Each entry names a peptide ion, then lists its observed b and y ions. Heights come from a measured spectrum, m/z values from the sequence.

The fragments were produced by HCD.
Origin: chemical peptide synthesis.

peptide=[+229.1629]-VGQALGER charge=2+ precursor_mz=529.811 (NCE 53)
175.119	96	y_1
304.162	3	y_2
329.239	28	b_1
361.183	11	y_3
386.260	41	b_2
474.267	9	y_4
514.319	100	b_3
545.304	10	y_5
585.356	34	b_4
698.440	3	b_5
730.384	10	y_7
755.461	3	b_6

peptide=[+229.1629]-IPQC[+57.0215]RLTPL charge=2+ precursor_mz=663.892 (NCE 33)
229.155	30	y_2
330.202	3	y_3
343.254	99	b_1
440.307	1	b_2
442.752	10	b_5^2
492.768	6	y_8^2
499.294	2	b_6^2
549.818	18	b_7^2
568.366	6	b_3
598.345	3	b_8^2
599.388	1	y_5
728.396	2	b_4
759.418	2	y_6
887.477	2	y_7
984.530	100	y_8
1098.629	6	b_7

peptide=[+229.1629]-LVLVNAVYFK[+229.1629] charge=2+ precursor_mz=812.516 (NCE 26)
343.254	97	b_1
376.276	53	y_1
442.323	100	b_2
523.344	52	y_2
555.407	89	b_3
654.475	97	b_4
686.407	88	y_3
768.518	32	b_5
785.476	50	y_4
839.555	49	b_6
856.513	34	y_5
938.624	62	b_7
970.556	93	y_6
1069.624	55	y_7
1101.687	29	b_8
1182.708	64	y_8
1248.755	17	b_9
1281.777	43	y_9

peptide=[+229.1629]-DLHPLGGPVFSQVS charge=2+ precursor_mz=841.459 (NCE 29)
106.050	3	y_1
205.118	3	y_2
345.197	26	b_1
458.281	14	b_2
460.264	39	b_7^2
508.790	15	b_8^2
558.324	100	b_9^2
595.340	87	b_3
631.858	69	b_10^2
669.364	4	y_13^2
675.374	38	b_11^2
692.393	4	b_4
739.404	98	b_12^2
763.398	4	y_7
788.938	60	b_13^2
805.477	28	b_5
862.498	16	b_6
919.520	19	b_7
1087.578	11	y_11
1115.641	15	b_9
1262.709	8	b_10
1349.741	4	b_11

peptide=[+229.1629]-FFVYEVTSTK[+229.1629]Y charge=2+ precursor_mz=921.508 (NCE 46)
377.239	100	b_1
524.307	92	b_2
539.339	12	y_2
623.375	47	b_3
640.387	6	y_3
727.419	8	y_4
786.439	26	b_4
828.466	6	y_5
915.481	25	b_5
927.535	2	y_6
1014.550	4	b_6
1056.578	2	y_7
1115.597	1	b_7
1219.641	1	y_8

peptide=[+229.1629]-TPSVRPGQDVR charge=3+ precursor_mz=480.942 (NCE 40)
175.119	35	y_1
274.187	100	y_2
331.218	18	b_1
336.177	2	y_6^2
385.740	6	b_5^2
389.214	1	y_3
462.777	2	b_7^2
515.303	16	b_3
526.806	5	b_8^2
555.804	4	y_10^2
574.294	5	y_5
584.320	33	b_9^2
614.371	5	b_4
671.347	20	y_6

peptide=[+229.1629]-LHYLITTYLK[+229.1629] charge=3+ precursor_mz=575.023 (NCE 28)
240.660	1	b_2^2
322.192	41	b_3^2
326.715	7	y_3^2
343.254	2	b_1
376.276	69	y_1
377.239	3	y_4^2
378.734	100	b_4^2
427.763	4	y_5^2
435.276	65	b_5^2
480.313	17	b_2
484.305	2	y_6^2
485.800	27	b_6^2
489.360	89	y_2
536.324	13	b_7^2
617.855	3	b_8^2
643.377	21	b_3
652.423	61	y_3
674.397	3	b_9^2
753.471	43	y_4
756.461	34	b_4
854.518	44	y_5
869.545	17	b_5
967.603	10	y_6
970.592	4	b_6
1071.640	2	b_7